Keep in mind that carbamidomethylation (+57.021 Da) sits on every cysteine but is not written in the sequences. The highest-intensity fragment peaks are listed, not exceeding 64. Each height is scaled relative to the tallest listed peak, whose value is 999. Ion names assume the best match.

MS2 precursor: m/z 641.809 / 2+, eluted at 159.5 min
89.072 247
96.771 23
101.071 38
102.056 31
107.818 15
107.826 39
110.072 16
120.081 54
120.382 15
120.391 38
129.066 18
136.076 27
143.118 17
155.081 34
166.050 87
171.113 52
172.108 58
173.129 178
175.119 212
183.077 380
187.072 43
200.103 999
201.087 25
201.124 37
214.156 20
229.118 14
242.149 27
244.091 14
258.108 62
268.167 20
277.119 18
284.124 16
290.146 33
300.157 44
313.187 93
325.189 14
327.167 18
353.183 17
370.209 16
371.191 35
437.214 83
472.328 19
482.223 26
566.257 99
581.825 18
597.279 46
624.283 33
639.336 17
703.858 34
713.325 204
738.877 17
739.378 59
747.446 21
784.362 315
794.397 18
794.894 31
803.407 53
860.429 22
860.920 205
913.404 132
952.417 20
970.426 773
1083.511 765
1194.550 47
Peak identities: 175.119 [y1], 290.146 [y2], 437.214 [y3], 566.257 [y4], 713.325 [y5], 784.362 [y6], 913.404 [y7], 970.426 [y8], 1083.511 [y9], 200.103 [b2], 313.187 [b3], 370.209 [b4], 952.417 [y8-H2O], 1194.550 [y10-NH3], 597.279 [y10-H2O(2+)], 183.077 [b2-NH3], 353.183 [b4-NH3], 482.223 [b5-NH3], 172.108 [a2], 143.118 [internal LG-CO], 171.113 [internal LG], 187.072 [internal GE], 201.087 [internal EA], 214.156 [internal QL-CO], 242.149 [internal QL], 258.108 [internal GEA], 277.119 [internal FE], 300.157 [internal LGE], 371.191 [internal LGEA], 101.071 [immonium Q], 102.056 [immonium E], 120.081 [immonium F]
Best hit: AQLGEAFEFDR
Est. probability: 99%
PTMs: none
Molecular formula: C57H83N15O19
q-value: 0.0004
Stretches of unproven order: A1-Q2

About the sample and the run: The peptides come from proteins digested with trypsin. Instrument: Q Exactive; fragmentation: HCD.